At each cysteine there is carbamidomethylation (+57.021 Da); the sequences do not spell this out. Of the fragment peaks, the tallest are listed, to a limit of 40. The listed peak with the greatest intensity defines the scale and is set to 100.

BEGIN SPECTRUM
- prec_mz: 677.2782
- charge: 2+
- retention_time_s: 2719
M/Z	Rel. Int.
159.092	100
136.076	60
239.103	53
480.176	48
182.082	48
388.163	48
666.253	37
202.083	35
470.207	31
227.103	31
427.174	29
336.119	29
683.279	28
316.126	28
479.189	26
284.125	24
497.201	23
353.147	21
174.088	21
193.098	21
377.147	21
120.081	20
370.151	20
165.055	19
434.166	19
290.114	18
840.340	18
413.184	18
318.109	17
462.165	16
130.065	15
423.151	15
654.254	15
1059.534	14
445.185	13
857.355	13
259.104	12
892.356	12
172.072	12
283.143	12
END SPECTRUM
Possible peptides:
  NSWGPEWGSNGY 99%
Modifications: none
Elemental formula: C61H76N16O20
Monoisotopic mass: 1352.5422 Da
Precursor error: -0.2 ppm
Matched intensity: 82%
Source protein: Cathepsin L2 (CTSV, O60911)
Location: 301-312
Protein's organism: Homo sapiens
Observed mass: 1352.542 Da
Annotation:
Imm-Y 136.076
Imm-W 159.092
NG internal 172.072
a2 174.088
y1 182.082
b2 202.083
PE internal 227.103
y2 239.103
GSN internal 259.104
GPE internal 284.125
GSNG internal 316.126
y3-NH3 336.119
y3 353.147
b3-H2O 370.151
b3 388.163
PEW internal 413.184
y4-NH3 423.151
b4-H2O 427.174
b4 445.185
WGPE internal 470.207
y5-H2O 479.189
y5-NH3 480.176
y5 497.201
b6-NH3 654.254
y6-NH3 666.253
y6 683.279
b7-NH3 840.340
b7 857.355
y8-NH3 892.356

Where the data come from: Biological source: Homo sapiens. Fragmentation: HCD.